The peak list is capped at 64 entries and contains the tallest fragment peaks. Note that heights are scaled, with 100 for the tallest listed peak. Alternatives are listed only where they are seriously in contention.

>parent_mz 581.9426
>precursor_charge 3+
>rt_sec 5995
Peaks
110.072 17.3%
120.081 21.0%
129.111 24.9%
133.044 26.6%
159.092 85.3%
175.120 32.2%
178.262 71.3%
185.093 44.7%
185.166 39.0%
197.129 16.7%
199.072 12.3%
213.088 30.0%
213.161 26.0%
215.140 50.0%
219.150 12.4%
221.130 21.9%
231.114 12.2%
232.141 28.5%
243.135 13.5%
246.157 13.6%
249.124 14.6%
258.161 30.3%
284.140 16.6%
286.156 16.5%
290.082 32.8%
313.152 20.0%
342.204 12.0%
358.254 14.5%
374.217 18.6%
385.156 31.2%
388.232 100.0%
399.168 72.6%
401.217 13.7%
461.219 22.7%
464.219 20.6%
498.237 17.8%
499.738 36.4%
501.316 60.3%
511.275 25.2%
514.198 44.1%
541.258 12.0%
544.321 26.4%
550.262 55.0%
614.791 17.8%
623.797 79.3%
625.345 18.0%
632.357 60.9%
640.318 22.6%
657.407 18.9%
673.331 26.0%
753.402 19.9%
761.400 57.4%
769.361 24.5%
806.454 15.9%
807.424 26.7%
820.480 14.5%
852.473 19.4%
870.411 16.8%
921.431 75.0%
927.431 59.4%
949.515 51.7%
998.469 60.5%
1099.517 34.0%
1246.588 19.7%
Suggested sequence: DPWVFTAGTEEHQAR (99%)
PTMs: none
Chemical formula: C77H110N22O25
Matched intensity: 48%
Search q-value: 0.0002
From protein: Probable oxidoreductase protein (RHE_PB00154, Q2K282)
Location: 266-280
Neutral mass: 1742.806 Da
Fragment ions:
* 159.092 = immonium W
* 623.797 = y11++
* 399.168 = b3
* 998.469 = y9
* 927.431 = y8
* 550.262 = y10++
* 185.093 = a2
* 499.738 = y9++
* 1099.517 = y10
* 175.120 = y1
* 258.161 = internal-WV-CO
* 213.088 = b2
* 673.331 = y12++
* 511.275 = y4
* 769.361 = y6
* 640.318 = y5
* 221.130 = internal-FT-CO
* 120.081 = immonium F
* 464.219 = y8++
* 1246.588 = y11
* 374.217 = y3
* 498.237 = b4
* 614.791 = y11-H2O++
* 110.072 = immonium H
* 870.411 = y7
* 284.140 = internal-PW
* 286.156 = internal-WV
* 249.124 = internal-FT
* 246.157 = y2
* 231.114 = internal-FT-H2O
* 541.258 = y10-H2O++

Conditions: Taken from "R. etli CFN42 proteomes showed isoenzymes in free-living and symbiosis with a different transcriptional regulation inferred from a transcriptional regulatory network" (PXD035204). Origin (species): Rhizobium etli CFN 42. Experimental condition: strain: CFN42; material: bacteroids from root nodules; setting: symbiosis with Phaseolus vulgaris; time: 18 days post-inoculation. Peptides were generated by digestion with trypsin. Fragmentation was carried out by HCD, with LTQ as the instrument.